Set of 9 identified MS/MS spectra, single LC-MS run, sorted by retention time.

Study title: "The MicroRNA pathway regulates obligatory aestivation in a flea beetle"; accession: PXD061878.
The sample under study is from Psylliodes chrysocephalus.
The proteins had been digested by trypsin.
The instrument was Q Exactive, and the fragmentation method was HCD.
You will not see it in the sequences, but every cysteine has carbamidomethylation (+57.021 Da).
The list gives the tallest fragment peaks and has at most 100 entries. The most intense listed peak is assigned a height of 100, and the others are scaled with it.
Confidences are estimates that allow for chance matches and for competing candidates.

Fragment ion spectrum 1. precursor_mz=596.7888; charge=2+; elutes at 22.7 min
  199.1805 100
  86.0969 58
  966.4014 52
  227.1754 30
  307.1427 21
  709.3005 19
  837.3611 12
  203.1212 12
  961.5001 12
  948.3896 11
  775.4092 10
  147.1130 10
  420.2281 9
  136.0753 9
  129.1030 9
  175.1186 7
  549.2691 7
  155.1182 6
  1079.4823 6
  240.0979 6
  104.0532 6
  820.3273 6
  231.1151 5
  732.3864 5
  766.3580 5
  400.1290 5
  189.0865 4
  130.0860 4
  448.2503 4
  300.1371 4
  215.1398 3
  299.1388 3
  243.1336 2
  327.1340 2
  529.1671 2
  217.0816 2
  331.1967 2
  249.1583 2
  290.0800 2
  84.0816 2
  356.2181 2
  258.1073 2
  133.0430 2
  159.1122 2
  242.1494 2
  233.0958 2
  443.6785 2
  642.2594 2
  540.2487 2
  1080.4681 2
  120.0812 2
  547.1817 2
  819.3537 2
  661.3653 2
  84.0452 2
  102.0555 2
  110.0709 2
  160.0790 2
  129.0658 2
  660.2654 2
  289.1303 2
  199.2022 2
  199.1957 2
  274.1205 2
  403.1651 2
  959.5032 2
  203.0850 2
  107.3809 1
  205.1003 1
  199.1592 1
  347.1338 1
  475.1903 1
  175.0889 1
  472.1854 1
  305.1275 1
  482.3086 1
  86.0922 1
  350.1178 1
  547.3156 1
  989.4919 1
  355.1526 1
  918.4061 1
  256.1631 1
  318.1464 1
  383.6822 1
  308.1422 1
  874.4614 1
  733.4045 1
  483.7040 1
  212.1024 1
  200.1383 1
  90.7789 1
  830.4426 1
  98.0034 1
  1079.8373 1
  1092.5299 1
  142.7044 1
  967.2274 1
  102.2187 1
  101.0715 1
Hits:
* LIEQCELCK [confident]
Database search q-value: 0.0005
Organism: Psylliodes chrysocephalus
Annotation: {"immonium E-H2O": 84.05, "immonium K-NH3": 84.08, "immonium L/I": 86.10, "immonium Q": 101.07, "immonium E": 102.06, "y(1)-H2O": 129.10, "y(1)-NH3": 130.09, "immonium C(cam)": 133.04, "y(1)": 147.11, "a(2)": 199.18, "int. IE-CO": 215.14, "b(2)": 227.18, "int. EQ-H2O": 240.10, "int. IE": 243.13, "int. EQ": 258.11, "int. LC": 274.12, "y(2)-H2O": 289.13, "int. CE": 290.08, "y(2)": 307.14, "y(5)(2+)": 355.15, "b(3)": 356.22, "int. CEL": 403.17, "y(3)": 420.23, "y(7)-NH3(2+)": 475.19, "y(7)(2+)": 483.70, "y(8)(2+)": 540.25, "int. EQCE": 547.18, "y(4)": 549.27, "y(5)": 709.30, "y(6)-H2O": 819.35, "y(6)-NH3": 820.33, "y(6)": 837.36, "y(7)-H2O": 948.39, "y(7)": 966.40, "y(8)": 1079.48}

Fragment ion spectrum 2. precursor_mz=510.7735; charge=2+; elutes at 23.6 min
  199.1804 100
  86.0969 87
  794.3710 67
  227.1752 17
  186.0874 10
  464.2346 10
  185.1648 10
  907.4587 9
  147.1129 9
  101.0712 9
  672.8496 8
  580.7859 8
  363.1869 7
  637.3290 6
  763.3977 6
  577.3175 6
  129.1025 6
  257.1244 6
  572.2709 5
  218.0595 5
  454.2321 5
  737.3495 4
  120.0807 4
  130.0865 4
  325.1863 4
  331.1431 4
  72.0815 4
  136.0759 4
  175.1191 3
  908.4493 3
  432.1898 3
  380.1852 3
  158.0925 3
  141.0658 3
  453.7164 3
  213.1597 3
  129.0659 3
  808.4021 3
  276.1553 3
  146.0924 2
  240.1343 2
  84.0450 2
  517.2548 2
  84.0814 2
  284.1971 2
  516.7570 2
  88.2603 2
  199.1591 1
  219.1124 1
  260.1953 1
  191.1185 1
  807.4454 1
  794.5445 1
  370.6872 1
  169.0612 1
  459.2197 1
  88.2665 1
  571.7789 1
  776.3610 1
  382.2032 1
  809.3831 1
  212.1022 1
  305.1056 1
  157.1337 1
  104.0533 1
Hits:
* LIGCITSEK [confident]
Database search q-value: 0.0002
Organism: Psylliodes chrysocephalus
Annotation: {"immonium E-H2O": 84.05, "immonium K-NH3": 84.08, "immonium L/I": 86.10, "y(1)-H2O": 129.10, "y(1)-NH3": 130.09, "y(1)": 147.11, "a(2)": 199.18, "int. GC": 218.06, "b(2)": 227.18, "y(2)": 276.16, "b(3)": 284.20, "int. IGC": 331.14, "y(3)": 363.19, "int. GCIT": 432.19, "y(8)(2+)": 454.23, "y(4)": 464.23, "y(5)": 577.32, "y(6)": 737.35, "y(7)-H2O": 776.36, "y(7)": 794.37, "y(8)": 907.46}

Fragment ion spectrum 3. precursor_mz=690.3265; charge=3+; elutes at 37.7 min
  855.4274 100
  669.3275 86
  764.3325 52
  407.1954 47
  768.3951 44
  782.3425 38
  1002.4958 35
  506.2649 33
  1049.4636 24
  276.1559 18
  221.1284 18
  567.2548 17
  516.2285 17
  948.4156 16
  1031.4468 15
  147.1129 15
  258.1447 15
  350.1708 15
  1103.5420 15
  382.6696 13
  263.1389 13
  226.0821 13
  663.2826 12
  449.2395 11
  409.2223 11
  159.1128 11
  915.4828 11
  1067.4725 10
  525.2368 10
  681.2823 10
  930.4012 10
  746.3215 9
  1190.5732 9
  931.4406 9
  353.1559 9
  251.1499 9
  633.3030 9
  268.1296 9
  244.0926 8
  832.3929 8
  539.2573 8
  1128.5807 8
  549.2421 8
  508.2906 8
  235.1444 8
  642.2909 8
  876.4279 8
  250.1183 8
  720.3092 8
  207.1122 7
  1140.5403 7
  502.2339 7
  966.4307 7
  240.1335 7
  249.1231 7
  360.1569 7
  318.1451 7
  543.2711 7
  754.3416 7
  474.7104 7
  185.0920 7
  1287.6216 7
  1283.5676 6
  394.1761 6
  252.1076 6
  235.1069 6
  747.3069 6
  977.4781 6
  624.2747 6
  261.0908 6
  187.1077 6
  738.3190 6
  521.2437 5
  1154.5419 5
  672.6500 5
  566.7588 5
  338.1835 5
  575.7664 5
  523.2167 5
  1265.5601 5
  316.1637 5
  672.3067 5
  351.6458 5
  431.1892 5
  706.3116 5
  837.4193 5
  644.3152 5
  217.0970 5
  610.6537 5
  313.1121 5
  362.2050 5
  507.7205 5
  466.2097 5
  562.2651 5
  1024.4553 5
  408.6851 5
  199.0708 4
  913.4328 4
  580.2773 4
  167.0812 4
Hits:
* ENSVHNTPSTFSVYVMEK [confident]
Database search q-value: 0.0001
Organism: Psylliodes chrysocephalus
Annotation: {"y(1)": 147.11, "int. SV-CO": 159.11, "int. PS-H2O": 167.08, "int. PS": 185.09, "int. SV": 187.11, "int. FS-CO": 207.11, "int. FS-H2O": 217.10, "int. TF-CO": 221.13, "b(2)-H2O": 226.08, "int. FS": 235.11, "int. VY-CO": 235.14, "b(2)": 244.09, "int. TF": 249.12, "int. HN": 252.11, "y(2)-H2O": 258.14, "int. ME": 261.09, "int. VY": 263.14, "y(2)": 276.16, "b(3)-H2O": 313.11, "int. SVY": 350.17, "int. HNT": 353.16, "int. VME": 360.16, "int. VYV": 362.21, "b(7)-H2O(2+)": 382.67, "int. YVM": 394.18, "y(3)": 407.20, "int. SVYV": 449.24, "b(9)-H2O(2+)": 474.71, "y(4)": 506.26, "b(10)-H2O(2+)": 525.24, "a(5)": 539.26, "y(9)-H2O(2+)": 543.27, "b(5)-H2O": 549.24, "b(5)": 567.25, "b(12)-H2O(2+)": 642.29, "y(11)(2+)": 644.32, "b(6)-H2O": 663.28, "y(5)": 669.33, "b(7)-H2O": 764.33, "y(6)": 768.40, "b(7)": 782.34, "y(7)-H2O": 837.42, "y(7)": 855.43, "y(16)(2+)": 913.43, "b(9)-H2O": 948.42, "b(9)": 966.43, "y(8)": 1002.50, "b(10)-H2O": 1049.46, "b(10)": 1067.47, "y(9)": 1103.54, "y(10)": 1190.57, "b(12)-H2O": 1283.57, "y(11)": 1287.62}

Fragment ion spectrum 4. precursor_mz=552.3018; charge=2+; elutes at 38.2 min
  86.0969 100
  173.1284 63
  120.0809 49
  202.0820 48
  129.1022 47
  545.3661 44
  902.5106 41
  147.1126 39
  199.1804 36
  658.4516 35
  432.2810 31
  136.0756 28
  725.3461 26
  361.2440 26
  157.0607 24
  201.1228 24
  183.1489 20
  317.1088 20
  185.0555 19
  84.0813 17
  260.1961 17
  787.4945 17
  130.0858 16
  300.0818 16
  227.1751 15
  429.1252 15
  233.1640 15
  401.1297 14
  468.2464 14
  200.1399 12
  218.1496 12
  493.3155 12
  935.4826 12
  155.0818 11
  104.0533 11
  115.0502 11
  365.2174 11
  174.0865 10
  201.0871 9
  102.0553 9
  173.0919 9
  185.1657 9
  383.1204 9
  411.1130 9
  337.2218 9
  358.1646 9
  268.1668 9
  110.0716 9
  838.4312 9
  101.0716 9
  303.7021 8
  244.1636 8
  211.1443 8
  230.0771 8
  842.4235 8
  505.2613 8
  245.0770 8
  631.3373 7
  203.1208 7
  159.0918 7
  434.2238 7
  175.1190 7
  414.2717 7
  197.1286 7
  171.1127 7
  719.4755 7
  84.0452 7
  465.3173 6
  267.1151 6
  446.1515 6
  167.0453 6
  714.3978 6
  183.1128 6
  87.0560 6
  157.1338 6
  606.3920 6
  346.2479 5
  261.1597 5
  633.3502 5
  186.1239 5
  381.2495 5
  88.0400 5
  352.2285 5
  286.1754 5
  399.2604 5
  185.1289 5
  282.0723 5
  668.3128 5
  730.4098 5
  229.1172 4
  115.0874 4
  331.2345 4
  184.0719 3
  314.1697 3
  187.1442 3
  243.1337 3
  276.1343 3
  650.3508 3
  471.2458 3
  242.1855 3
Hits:
* SNDELLATLK [confident]
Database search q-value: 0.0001
Organism: Psylliodes chrysocephalus
Annotation: {"immonium E-H2O": 84.05, "immonium K-NH3": 84.08, "immonium L/I": 86.10, "immonium N": 87.06, "immonium D": 88.04, "immonium E": 102.06, "y(1)-H2O": 129.10, "y(1)-NH3": 130.09, "y(1)": 147.11, "a(2)": 174.09, "b(2)-H2O": 184.07, "b(2)-NH3": 185.06, "b(2)": 202.08, "y(2)-H2O": 242.19, "y(2)": 260.20, "int. LAT-H2O": 268.17, "int. LAT": 286.18, "b(3)-NH3": 300.08, "b(3)": 317.11, "y(3)": 361.24, "int. LLAT": 399.26, "y(4)-H2O": 414.27, "b(4)-NH3": 429.13, "y(4)": 432.28, "b(4)": 446.15, "int. DELL": 471.25, "y(5)": 545.37, "y(6)": 658.45, "b(7)-H2O": 725.35, "y(7)": 787.49, "y(8)": 902.51}

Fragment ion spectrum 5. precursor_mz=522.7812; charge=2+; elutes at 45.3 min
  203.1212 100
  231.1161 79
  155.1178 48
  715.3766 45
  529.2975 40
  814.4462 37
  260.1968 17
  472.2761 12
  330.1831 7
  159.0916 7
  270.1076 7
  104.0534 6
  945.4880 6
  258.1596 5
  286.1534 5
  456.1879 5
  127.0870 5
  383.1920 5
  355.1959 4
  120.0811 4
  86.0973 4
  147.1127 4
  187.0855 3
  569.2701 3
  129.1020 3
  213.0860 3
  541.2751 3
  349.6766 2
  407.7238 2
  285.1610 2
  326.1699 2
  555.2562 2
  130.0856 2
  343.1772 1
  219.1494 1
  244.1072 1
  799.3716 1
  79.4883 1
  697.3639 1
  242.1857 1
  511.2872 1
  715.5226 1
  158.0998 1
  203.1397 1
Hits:
* VMVWGPDLK [confident]
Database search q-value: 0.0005
Organism: Psylliodes chrysocephalus
Annotation: {"immonium L/I": 86.10, "immonium M": 104.05, "y(1)-H2O": 129.10, "y(1)-NH3": 130.09, "y(1)": 147.11, "immonium W": 159.09, "a(2)": 203.12, "int. PD": 213.09, "b(2)": 231.12, "y(2)-H2O": 242.19, "int. WG": 244.11, "int. VW-CO": 258.16, "y(2)": 260.20, "int. GPD": 270.11, "int. VW": 286.15, "int. PDL": 326.17, "b(3)": 330.18, "int. VWG": 343.18, "y(6)-NH3(2+)": 349.68, "int. GPDL": 383.19, "y(7)(2+)": 407.72, "int. WGPD": 456.19, "y(4)": 472.28, "y(5)-H2O": 511.29, "y(5)": 529.30, "y(6)-H2O": 697.36, "y(6)": 715.38, "y(7)": 814.45, "y(8)": 945.49}

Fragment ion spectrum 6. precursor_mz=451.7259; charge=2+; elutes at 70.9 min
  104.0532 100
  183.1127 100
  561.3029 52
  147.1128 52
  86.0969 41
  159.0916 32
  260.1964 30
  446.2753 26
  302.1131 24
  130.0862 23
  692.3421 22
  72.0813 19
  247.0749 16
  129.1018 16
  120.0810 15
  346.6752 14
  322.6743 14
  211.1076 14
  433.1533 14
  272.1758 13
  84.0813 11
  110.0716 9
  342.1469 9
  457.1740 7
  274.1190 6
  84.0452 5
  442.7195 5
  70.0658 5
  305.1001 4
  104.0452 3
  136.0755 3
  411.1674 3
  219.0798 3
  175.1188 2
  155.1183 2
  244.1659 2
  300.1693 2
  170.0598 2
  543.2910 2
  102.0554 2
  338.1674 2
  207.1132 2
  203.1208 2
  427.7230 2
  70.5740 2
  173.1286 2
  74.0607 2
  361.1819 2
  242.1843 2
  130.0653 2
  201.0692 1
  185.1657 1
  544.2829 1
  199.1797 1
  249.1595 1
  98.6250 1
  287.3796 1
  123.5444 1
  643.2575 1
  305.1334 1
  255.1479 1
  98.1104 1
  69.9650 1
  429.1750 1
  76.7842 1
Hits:
* [Gln->pyro-Glu]-QVMDWIK [confident]
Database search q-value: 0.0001
Organism: Psylliodes chrysocephalus
Annotation: {"immonium V": 72.08, "a(1)": 84.05, "immonium K-NH3": 84.08, "immonium L/I": 86.10, "immonium M": 104.05, "y(1)-H2O": 129.10, "y(1)-NH3": 130.09, "y(1)": 147.11, "immonium W": 159.09, "a(2)": 183.11, "b(2)": 211.11, "int. MD-CO": 219.08, "y(2)-H2O": 242.18, "int. MD": 247.07, "y(2)": 260.20, "int. WI-CO": 272.18, "int. DW-CO": 274.12, "int. WI": 300.17, "int. DW": 302.11, "b(3)": 342.15, "y(5)(2+)": 346.68, "int. MDW": 433.15, "precursor-H2O(2+)": 442.72, "y(3)": 446.28, "b(4)": 457.17, "y(4)-H2O": 543.29, "y(4)": 561.30, "b(5)": 643.26, "y(5)": 692.34}

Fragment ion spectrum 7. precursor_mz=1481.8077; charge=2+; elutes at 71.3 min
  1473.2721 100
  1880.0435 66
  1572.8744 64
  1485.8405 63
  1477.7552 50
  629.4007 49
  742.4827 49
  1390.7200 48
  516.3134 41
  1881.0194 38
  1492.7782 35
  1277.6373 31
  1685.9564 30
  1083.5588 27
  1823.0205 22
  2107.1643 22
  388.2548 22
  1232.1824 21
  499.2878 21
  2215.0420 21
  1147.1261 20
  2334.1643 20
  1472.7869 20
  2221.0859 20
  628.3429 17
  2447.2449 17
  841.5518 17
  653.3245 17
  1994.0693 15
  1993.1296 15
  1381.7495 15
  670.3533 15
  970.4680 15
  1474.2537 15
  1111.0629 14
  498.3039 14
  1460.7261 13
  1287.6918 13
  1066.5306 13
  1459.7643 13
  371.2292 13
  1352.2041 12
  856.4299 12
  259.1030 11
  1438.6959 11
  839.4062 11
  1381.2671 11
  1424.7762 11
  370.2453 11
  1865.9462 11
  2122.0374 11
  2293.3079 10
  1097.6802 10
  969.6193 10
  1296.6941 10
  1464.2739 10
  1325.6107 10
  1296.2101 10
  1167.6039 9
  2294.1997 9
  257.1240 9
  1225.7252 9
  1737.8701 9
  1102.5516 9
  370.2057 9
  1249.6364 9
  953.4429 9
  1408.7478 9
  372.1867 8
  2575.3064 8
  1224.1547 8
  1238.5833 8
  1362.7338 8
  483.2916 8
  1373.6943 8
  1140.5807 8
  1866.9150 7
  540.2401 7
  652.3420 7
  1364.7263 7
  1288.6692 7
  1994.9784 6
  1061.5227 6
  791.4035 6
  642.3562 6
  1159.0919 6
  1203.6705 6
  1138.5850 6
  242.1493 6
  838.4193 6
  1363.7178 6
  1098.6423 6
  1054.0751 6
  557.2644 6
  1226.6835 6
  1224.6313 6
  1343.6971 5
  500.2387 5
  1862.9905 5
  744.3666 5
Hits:
* NSGIQGLWNIGHLSPYQQQVLLQQIK [fairly confident]
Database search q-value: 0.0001
Organism: Psylliodes chrysocephalus
Annotation: {"int. IQ": 242.15, "int. QQ": 257.12, "b(3)": 259.10, "int. LQQ": 370.21, "y(3)-H2O": 370.25, "y(3)-NH3": 371.23, "b(4)": 372.19, "y(3)": 388.25, "int. LLQQ": 483.29, "y(4)-H2O": 498.30, "y(4)-NH3": 499.29, "y(4)": 516.31, "b(6)-NH3": 540.24, "b(6)": 557.26, "y(5)": 629.40, "a(7)": 642.36, "b(7)-H2O": 652.34, "b(7)-NH3": 653.32, "b(7)": 670.35, "y(6)": 742.48, "int. PYQQQV": 744.37, "b(8)-H2O": 838.42, "b(8)-NH3": 839.41, "y(7)": 841.55, "b(8)": 856.43, "b(9)-NH3": 953.44, "y(8)": 969.62, "b(9)": 970.47, "y(18)(2+)": 1054.08, "b(19)(2+)": 1061.52, "b(10)-NH3": 1066.53, "b(10)": 1083.56, "y(9)": 1097.68, "b(20)-NH3(2+)": 1102.55, "b(20)(2+)": 1111.06, "b(11)": 1140.58, "y(19)(2+)": 1147.13, "b(21)-NH3(2+)": 1159.09, "b(21)(2+)": 1167.60, "y(20)(2+)": 1203.67, "b(22)(2+)": 1224.15, "y(10)": 1225.73, "y(21)(2+)": 1232.18, "a(12)": 1249.64, "b(12)": 1277.64, "y(22)-NH3(2+)": 1287.69, "y(22)(2+)": 1296.21, "b(24)-NH3(2+)": 1343.70, "b(24)(2+)": 1352.20, "a(13)": 1362.73, "b(13)-NH3": 1373.69, "y(24)(2+)": 1381.27, "b(13)": 1390.72, "b(25)(2+)": 1408.75, "y(25)(2+)": 1424.78, "b(14)-NH3": 1460.73, "precursor-H2O(2+)": 1472.79, "precursor-NH3(2+)": 1473.27, "b(14)": 1477.76, "y(12)": 1485.84, "y(13)": 1572.87, "y(14)": 1685.96, "b(16)": 1737.87, "y(15)": 1823.02, "y(16)-NH3": 1862.99, "b(17)": 1865.95, "y(16)": 1880.04, "y(17)": 1993.13, "y(18)": 2107.16, "b(19)": 2122.04}

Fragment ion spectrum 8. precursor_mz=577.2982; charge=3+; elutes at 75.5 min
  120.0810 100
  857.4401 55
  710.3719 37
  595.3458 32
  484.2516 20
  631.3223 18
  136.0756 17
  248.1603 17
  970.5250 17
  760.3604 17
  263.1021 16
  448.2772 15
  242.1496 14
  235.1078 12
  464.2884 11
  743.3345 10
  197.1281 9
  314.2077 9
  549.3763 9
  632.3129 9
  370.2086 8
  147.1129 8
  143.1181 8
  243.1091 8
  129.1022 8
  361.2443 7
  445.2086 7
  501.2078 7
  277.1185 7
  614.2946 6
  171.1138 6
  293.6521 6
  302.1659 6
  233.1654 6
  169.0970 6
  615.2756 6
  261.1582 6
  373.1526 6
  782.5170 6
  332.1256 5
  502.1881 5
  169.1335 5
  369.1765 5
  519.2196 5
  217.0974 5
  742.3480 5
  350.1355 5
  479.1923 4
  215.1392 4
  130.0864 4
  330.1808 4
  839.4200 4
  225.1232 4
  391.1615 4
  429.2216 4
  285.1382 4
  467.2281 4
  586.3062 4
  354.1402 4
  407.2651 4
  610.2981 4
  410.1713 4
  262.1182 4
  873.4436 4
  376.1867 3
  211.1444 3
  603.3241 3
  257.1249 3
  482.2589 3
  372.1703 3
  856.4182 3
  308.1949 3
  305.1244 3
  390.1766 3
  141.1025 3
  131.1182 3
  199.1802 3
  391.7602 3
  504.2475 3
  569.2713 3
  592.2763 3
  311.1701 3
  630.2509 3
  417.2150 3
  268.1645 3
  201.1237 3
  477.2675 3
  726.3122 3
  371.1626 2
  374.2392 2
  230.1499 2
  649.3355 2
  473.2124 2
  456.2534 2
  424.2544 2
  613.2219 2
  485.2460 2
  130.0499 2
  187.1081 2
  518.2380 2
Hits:
* LQQNFEIFDFSLTK [confident]
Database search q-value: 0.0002
Organism: Psylliodes chrysocephalus
Annotation: {"immonium F": 120.08, "y(1)-H2O": 129.10, "y(1)-NH3": 130.09, "y(1)": 147.11, "int. LT-H2O": 197.13, "int. SL": 201.12, "int. LT": 215.14, "int. FS-H2O": 217.10, "b(2)-NH3": 225.12, "y(2)-H2O": 230.15, "int. IF-CO": 233.17, "int. FS": 235.11, "b(2)": 242.15, "int. QN": 243.11, "y(2)": 248.16, "int. QQ": 257.12, "int. IF": 261.16, "int. NF": 262.12, "int. FD": 263.10, "int. FE": 277.12, "int. DFS-H2O": 332.13, "int. DFS": 350.14, "y(3)": 361.24, "b(3)": 370.21, "int. NFE-H2O": 373.15, "int. IFD": 376.19, "int. QNF": 390.18, "int. NFE": 391.16, "int. FDF": 410.17, "y(7)(2+)": 429.22, "y(4)": 448.28, "a(4)": 456.25, "b(4)-NH3": 467.23, "b(4)": 484.25, "int. NFEI": 504.25, "int. QQNF": 518.24, "int. QNFE": 519.22, "y(5)": 595.35, "a(5)": 603.32, "b(5)-NH3": 614.29, "b(5)": 631.32, "y(6)": 710.37, "b(6)-H2O": 742.35, "b(6)-NH3": 743.33, "b(6)": 760.36, "b(7)-NH3": 856.42, "y(7)": 857.44, "b(7)": 873.44, "y(8)": 970.53}

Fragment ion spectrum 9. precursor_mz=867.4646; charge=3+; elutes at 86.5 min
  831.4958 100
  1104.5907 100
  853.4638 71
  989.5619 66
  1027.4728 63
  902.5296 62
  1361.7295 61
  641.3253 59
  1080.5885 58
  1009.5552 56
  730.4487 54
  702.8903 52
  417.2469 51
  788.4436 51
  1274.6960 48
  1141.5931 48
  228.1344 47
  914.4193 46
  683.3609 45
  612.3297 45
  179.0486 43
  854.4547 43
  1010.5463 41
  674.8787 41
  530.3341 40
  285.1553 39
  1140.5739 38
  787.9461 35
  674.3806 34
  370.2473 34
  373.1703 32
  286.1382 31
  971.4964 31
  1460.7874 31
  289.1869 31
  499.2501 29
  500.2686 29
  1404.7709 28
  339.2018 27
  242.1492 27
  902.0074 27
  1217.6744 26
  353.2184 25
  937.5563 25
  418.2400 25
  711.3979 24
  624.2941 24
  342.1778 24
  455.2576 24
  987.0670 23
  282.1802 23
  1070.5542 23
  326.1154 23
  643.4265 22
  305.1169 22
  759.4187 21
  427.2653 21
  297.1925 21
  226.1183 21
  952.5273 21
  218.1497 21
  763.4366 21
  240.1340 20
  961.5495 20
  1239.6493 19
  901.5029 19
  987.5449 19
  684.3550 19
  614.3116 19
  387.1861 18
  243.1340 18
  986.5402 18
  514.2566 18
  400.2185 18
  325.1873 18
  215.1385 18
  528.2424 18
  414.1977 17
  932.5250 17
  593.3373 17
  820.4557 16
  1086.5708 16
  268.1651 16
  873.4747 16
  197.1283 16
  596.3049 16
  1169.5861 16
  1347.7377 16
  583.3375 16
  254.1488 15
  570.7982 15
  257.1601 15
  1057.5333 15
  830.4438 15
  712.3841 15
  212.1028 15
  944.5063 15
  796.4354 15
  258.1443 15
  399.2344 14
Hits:
* ADVQNISGELIVSGLDSATSLIQAAK [confident]
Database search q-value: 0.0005
Organism: Psylliodes chrysocephalus
Annotation: {"y(2)": 218.15, "a(3)": 258.14, "b(3)": 286.14, "y(3)": 289.19, "int. VQN": 342.18, "int. SGLD": 373.17, "int. ISGE": 387.19, "y(4)-H2O": 399.23, "y(4)-NH3": 400.22, "b(4)": 414.20, "y(4)": 417.25, "int. VQNI": 455.26, "b(5)": 528.24, "y(5)": 530.33, "b(6)-NH3": 624.29, "b(6)": 641.33, "y(7)": 730.45, "y(8)": 831.50, "y(9)": 902.53, "b(9)": 914.42, "y(10)": 989.56, "y(11)-H2O": 1086.57, "y(11)": 1104.59, "b(11)": 1140.57, "y(12)": 1217.67, "b(12)": 1239.65, "y(13)": 1274.70, "y(14)": 1361.73, "y(15)": 1460.79}